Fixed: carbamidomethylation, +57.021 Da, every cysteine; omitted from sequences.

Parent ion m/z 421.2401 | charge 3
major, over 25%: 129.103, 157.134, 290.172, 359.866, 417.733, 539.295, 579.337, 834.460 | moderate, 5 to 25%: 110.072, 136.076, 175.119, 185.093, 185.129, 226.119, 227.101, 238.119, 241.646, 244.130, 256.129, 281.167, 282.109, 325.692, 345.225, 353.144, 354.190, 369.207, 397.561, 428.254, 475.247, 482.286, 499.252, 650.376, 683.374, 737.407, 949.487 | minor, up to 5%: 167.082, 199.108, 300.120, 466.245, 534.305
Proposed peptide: AIKDPSAPHGLR - 0.99
Modifications: none
Error: +3.6 ppm
Bond coverage: 10 of 11
Precursor neutral mass: 1260.698 Da
Cleavage: one end was not made by the enzyme
Stretches of unproven order: G10-L11
Annotated peaks: {"H immonium": 110.072, "a2": 157.134, "int. PS-H2O": 167.082, "y1": 175.119, "int. PS": 185.093, "b2": 185.129, "int. PSA-H2O": 238.119, "y4^2+": 241.646, "int. KD": 244.130, "int. PSA": 256.129, "int. DPS-H2O": 282.109, "y5^2+": 290.172, "int. DPS": 300.120, "y6^2+": 325.692, "y3": 345.225, "y10^3+": 359.866, "y7^2+": 369.207, "y11^3+": 397.561, "y8^2+": 417.733, "b4": 428.254, "y9-H2O^2+": 466.245, "y9^2+": 475.247, "y4": 482.286, "y10^2+": 539.295, "y5": 579.337, "y6": 650.376, "b7": 683.374, "y7": 737.407, "y8": 834.460, "y9": 949.487}

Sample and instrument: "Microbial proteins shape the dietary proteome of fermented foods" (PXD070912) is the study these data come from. Sample details: material: tempeh; extract: SDS lysate, S-Trap tryptic peptides. The protease used was trypsin. Acquired on Orbitrap Exploris 480 with HCD.